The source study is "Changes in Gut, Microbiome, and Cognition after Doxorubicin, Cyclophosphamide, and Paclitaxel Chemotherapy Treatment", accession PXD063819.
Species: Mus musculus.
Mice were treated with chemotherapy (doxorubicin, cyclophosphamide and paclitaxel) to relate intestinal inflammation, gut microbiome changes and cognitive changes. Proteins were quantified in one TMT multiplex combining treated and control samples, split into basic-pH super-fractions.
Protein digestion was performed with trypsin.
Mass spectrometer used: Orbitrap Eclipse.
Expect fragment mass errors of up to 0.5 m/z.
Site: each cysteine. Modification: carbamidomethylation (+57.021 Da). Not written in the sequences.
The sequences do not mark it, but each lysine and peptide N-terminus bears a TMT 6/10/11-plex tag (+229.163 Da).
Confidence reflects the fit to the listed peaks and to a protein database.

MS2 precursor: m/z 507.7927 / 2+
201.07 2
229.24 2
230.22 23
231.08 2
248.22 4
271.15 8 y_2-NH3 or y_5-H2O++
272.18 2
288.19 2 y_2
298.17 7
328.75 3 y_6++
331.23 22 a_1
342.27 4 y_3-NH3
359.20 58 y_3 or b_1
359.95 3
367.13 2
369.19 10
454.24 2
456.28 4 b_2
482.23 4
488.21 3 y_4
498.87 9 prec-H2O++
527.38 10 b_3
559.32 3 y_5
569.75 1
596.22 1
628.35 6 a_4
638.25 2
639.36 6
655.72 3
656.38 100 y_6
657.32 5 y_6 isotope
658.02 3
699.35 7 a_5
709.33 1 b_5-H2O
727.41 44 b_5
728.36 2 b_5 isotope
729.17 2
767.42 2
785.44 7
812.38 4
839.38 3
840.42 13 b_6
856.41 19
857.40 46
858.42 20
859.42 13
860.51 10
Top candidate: EPAEALR
Reliability: very strong
Chemical formula: C41[13C]4H76N11[15N]O14
Calculated monoisotopic mass: 1013.5708 Da
Matched intensity: 60%
Bond coverage: 5 of 6
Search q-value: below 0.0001
From protein: Collagen alpha-4(VI) chain (Col6a4, A2AX52)
Location: 153-159
Organism: Mus musculus
Observed mass: 1013.571 Da
Residues whose order the peaks leave open: E4-A5